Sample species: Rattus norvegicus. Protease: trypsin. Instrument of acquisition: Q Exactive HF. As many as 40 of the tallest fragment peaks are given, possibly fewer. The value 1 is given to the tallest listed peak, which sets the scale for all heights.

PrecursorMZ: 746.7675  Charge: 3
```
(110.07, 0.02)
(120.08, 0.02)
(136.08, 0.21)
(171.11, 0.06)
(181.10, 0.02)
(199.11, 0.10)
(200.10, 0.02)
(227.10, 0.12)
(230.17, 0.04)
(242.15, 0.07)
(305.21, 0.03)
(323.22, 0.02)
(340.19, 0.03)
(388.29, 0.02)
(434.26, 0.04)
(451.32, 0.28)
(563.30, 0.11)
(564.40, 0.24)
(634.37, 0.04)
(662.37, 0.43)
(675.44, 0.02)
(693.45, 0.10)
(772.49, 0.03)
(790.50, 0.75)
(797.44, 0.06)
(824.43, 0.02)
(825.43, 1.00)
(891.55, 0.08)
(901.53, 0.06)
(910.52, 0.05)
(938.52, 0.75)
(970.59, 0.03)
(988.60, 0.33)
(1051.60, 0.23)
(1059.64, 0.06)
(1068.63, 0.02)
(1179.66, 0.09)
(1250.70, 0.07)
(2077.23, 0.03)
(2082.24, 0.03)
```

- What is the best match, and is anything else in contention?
  #1 (+304.21)-EEVYIIQAPTPEIK(+304.21) | 0.99

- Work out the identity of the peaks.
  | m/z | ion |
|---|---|
| 451.32 | y(1) |
| 564.40 | y(2) |
| 693.45 | y(3) |
| 790.50 | y(4) |
| 891.55 | y(5) |
| 988.60 | y(6) |
| 1059.64 | y(7) |
| 434.26 | b(1) |
| 563.30 | b(2) |
| 662.37 | b(3) |
| 825.43 | b(4) |
| 938.52 | b(5) |
| 1051.60 | b(6) |
| 1179.66 | b(7) |
| 1250.70 | b(8) |
| 675.44 | y(3)-H2O |
| 772.49 | y(4)-H2O |
| 970.59 | y(6)-H2O |
| 634.37 | a(3) |
| 797.44 | a(4) |
| 910.52 | a(5) |
| 171.11 | internal PT-CO |
| 181.10 | internal PT-H2O |
| 199.11 | internal PT |
| 200.10 | internal QA |
| 227.10 | internal PE |
| 242.15 | internal IQ |
| 340.19 | internal PEI |
| 136.08 | imm. Y |
| 305.21 | whole tag |

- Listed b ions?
  b1, b2, b3, b4, b5, b6, b7 and b8.

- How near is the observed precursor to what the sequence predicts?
  With a calculated m/z of 746.7674, the error comes to +0.1 ppm.